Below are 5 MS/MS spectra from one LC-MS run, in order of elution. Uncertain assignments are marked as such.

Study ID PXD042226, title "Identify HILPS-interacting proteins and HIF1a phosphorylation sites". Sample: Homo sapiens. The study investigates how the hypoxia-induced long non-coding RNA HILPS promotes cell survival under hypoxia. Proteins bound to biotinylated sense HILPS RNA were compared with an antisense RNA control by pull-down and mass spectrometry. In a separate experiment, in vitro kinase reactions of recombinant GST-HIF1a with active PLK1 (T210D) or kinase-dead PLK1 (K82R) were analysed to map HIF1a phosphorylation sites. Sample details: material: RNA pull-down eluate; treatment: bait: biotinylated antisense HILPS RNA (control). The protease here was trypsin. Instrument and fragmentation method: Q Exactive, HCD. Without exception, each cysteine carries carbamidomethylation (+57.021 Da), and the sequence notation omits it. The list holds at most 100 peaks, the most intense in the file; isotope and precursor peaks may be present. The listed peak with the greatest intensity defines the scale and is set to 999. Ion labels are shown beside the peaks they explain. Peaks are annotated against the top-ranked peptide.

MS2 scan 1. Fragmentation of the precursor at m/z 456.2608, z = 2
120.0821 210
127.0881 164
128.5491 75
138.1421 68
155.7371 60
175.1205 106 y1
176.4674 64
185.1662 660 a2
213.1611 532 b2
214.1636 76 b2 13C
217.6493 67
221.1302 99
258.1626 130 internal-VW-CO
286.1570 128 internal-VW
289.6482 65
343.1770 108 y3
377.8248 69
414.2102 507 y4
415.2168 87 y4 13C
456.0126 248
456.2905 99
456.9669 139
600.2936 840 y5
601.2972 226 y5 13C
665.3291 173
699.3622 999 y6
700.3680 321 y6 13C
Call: LVVWAAD(-h2o)R
How sure: strong
Cleavages seen: 5 of 7
Protein match: Methylcrotonoyl-CoA carboxylase subunit alpha, mitochondrial (MCCC1, Q96RQ3)
Organism: Homo sapiens
Neutral mass: 910.507 Da
Residues the ladder does not order: L1-V2, A6-D7

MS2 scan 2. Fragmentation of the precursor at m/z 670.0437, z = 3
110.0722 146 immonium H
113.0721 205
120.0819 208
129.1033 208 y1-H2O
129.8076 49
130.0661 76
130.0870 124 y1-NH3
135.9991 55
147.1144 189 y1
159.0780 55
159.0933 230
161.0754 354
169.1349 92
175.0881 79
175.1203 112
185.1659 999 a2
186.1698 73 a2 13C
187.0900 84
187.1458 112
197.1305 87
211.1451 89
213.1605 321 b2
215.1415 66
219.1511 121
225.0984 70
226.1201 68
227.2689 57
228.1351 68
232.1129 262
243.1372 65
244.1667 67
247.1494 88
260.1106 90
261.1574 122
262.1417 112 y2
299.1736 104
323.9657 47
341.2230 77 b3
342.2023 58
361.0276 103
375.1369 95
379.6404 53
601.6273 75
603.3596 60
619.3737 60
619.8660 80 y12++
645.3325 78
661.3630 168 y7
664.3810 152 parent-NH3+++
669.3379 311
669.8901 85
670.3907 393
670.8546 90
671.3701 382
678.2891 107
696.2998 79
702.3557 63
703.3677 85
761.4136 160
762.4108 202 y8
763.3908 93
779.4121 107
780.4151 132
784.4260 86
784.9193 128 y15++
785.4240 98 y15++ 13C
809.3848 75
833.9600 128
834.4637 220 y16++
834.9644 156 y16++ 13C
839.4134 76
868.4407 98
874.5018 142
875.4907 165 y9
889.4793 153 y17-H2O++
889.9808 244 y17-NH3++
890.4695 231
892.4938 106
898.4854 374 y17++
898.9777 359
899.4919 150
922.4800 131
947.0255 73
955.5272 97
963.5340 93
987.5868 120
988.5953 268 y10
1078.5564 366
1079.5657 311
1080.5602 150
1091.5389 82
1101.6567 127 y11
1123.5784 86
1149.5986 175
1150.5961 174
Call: VIQVENSHIILTGASALN(deam)K
How sure: moderate
Neutral mass: 2007.109 Da

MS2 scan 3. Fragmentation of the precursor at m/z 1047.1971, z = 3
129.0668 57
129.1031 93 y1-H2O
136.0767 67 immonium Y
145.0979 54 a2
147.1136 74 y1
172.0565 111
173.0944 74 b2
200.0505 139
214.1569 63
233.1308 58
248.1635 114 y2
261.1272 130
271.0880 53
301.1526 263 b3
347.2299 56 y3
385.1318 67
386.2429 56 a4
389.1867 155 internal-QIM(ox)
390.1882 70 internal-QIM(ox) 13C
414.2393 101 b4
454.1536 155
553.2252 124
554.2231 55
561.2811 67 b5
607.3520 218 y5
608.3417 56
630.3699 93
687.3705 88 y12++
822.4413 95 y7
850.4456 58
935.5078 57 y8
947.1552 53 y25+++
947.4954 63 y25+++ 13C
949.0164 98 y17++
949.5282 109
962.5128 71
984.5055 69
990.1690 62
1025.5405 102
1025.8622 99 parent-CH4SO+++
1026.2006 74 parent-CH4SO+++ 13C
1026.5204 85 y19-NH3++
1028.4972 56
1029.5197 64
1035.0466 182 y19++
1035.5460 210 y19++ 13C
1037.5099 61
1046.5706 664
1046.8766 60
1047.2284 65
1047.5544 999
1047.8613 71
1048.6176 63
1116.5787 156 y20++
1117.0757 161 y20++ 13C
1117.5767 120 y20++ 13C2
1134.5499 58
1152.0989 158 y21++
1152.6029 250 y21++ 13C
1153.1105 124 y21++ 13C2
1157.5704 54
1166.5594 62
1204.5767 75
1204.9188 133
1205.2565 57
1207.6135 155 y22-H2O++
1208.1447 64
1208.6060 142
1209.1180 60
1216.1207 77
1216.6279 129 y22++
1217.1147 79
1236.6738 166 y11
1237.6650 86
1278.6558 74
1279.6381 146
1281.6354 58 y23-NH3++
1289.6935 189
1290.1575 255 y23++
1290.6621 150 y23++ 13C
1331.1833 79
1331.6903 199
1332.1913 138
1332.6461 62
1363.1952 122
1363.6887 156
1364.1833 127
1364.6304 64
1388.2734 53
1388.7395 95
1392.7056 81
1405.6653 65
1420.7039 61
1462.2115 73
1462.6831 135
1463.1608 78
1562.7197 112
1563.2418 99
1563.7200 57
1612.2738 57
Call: TAQIM(ox)FQ(deam)AYGDKQGPLHGMLINTPYVTK
How sure: strong
Alternative assignments: TAQIM(ox)FQAYGDKQGPLHGMLINTPYVTK isolated at M+1 [very weak]
The extra dalton could be deamidation or an isotope peak.
Cleavages seen: 17 of 27
Protein match: Acetyl-CoA carboxylase 1 (ACACA, Q13085)
Organism: Homo sapiens
Neutral mass: 3138.569 Da
Residues the ladder does not order: T1-A2, G10-D11, K12-L16, G18-L20, N22-T23, P24-Y25

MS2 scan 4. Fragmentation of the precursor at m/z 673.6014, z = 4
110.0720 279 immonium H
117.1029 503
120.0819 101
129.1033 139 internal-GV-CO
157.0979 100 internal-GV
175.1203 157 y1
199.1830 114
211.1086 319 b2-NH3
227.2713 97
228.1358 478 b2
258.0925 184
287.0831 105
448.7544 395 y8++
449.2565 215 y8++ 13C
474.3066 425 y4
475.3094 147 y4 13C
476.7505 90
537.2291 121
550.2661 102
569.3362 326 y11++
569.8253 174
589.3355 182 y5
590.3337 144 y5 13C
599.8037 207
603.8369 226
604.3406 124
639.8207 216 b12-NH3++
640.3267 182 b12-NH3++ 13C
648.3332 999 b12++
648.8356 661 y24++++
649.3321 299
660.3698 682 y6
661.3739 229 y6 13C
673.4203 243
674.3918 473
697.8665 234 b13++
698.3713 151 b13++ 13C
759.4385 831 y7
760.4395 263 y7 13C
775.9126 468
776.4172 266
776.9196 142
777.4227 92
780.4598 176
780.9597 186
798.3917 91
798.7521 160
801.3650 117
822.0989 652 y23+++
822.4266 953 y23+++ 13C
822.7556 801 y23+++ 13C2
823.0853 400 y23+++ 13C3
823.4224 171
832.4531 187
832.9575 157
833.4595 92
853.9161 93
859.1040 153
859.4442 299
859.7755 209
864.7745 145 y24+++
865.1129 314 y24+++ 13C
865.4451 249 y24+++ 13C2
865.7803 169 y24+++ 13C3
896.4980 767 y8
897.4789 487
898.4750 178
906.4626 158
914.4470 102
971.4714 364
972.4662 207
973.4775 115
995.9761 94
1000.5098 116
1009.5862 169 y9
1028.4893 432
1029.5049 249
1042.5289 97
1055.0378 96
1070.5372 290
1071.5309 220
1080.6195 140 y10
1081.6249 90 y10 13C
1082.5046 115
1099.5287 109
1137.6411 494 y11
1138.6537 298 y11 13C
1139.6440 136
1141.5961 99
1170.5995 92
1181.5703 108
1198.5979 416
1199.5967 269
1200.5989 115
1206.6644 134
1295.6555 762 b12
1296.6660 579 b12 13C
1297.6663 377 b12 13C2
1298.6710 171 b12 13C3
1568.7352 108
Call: VQAERPDT(-h2o)M(ox)LGVVCGALHVADVSLR
How sure: moderate
Alternative assignments: VQAERPD(-h2o)TM(ox)LGVVCGALHVADVSLR [very weak]
Positional isomers that this scan does not fully resolve.
Protein match: Acetyl-CoA carboxylase 1 (ACACA, Q13085)
Organism: Homo sapiens
Neutral mass: 2690.376 Da

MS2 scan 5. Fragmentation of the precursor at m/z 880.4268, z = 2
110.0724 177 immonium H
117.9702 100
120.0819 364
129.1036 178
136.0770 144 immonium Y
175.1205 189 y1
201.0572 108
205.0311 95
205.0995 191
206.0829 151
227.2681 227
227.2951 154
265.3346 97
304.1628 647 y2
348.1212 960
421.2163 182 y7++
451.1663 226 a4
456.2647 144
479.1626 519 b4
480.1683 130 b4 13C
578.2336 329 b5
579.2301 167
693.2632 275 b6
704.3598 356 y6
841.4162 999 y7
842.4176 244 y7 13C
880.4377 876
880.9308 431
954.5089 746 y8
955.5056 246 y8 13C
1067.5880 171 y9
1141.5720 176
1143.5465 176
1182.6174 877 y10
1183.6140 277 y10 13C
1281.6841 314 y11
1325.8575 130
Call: AYN(-nh3)M(ox)VDIIHSVVDER
How sure: moderate
Neutral mass: 1758.839 Da